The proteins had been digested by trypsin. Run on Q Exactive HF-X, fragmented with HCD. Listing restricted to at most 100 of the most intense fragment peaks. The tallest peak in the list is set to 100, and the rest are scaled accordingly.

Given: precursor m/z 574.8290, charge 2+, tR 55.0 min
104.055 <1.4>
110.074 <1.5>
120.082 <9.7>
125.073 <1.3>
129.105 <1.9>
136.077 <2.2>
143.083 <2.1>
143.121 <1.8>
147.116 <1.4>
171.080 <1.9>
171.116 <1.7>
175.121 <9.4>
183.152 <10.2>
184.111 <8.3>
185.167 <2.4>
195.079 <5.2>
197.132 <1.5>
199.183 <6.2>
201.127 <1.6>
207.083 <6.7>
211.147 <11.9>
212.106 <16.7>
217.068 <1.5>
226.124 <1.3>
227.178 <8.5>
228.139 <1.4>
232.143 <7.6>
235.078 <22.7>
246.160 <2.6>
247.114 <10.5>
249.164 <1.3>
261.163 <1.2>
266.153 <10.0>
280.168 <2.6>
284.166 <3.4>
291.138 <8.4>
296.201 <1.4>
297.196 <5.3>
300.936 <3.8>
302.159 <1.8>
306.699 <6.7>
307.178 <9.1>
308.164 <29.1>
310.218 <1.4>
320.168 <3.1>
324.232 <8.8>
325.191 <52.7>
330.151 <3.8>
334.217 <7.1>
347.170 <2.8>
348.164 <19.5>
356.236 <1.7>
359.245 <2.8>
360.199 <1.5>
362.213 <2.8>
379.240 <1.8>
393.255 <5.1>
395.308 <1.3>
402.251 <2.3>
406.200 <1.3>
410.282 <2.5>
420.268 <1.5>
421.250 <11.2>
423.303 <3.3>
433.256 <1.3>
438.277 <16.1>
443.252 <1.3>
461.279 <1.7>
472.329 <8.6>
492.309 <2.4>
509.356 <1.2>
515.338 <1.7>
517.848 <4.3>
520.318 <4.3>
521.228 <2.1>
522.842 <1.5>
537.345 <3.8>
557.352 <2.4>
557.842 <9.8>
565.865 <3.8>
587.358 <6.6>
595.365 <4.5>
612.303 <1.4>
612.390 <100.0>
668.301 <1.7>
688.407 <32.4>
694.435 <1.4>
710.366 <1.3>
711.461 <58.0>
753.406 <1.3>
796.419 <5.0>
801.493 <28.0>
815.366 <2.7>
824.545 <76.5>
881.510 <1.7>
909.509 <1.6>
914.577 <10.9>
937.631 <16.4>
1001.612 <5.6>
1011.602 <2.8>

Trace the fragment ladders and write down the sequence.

Charge 2+ and m/z 574.8290 put the neutral mass of the precursor at 1147.643 Da.

The y-ion series, read from the C-terminus, with a start of 19.018 (water plus a proton):
y1 175.121: +156.103 = R
y2 246.160: +71.039 = A
y3 359.245: +113.085 = L/I
y4 472.329: +113.084 = L/I
y5 587.358: +115.029 = D
y6 688.407: +101.049 = T
y7 801.493: +113.086 = L/I
y8 914.577: +113.084 = L/I
y9 1001.612: +87.035 = S
Beyond the last y ion, up to the whole peptide (MH+): 147.04 = M(+15.99)

The b-ion series, read from the N-terminus, with a start of 1.007 (one proton):
b2 235.078: +234.071 = a mass that would fit M(+15.99) + S
b3 348.164: +113.086 = L/I

The sequence assigned to this spectrum is M(ox)SLITDIIAR, and its computed mass is 1147.627 Da. The steps do not tell L from I, so the letters chosen there are not shown by the ladders.

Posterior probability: 99%
Fragment ions: 175.121 [y1], 246.160 [y2], 359.245 [y3], 472.329 [y4], 587.358 [y5], 688.407 [y6], 801.493 [y7], 914.577 [y8], 1001.612 [y9], 235.078 [b2], 348.164 [b3], 492.309 [y9-H2O²⁺], 171.080 [b2-CH4SO], 217.068 [b2-H2O], 284.166 [b3-CH4SO], 330.151 [b3-H2O], 207.083 [a2], 320.168 [a3], 104.055 [imm. M]
Likely interfering peptide: NPIIVPILNR (2+), giving 212.106 [b2], 325.191 [b3], 402.251 [y3], 438.277 [b4], 515.338 [y4], 537.345 [b5], 612.390 [y5], 711.461 [y6], 824.545 [y7], 937.631 [y8]